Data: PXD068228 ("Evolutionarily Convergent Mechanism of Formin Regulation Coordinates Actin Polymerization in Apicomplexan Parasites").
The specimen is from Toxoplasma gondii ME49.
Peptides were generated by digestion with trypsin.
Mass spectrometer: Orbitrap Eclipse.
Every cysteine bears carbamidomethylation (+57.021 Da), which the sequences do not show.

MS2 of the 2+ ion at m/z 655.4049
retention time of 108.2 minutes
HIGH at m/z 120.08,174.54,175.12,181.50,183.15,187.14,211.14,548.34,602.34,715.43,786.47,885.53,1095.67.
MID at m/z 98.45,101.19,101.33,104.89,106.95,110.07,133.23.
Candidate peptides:
- TIPLVALWQLR | 99%
Modified residues: none
Elemental formula: C63H104N16O14
Calculated mass: 1308.7918 Da
Explained intensity: 75%
Cleavages seen: 6 of 10
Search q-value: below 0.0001
Source protein: Enoyl-CoA hydratase/isomerase family protein (TGME49_294190, A0A125YR83)
Residues: 293-303
Protein's organism: Toxoplasma gondii
Observed mass: 1308.795 Da
Order not shown by the fragments: T1-I2, P3-L4, W8-L10
Identified fragments: 175.12 y1, 183.15 int(IP-CO), 187.14 a2, 211.14 int(IP), 548.34 y9(2+), 602.34 y4, 715.43 y5, 786.47 y6, 885.53 y7, 1095.67 y9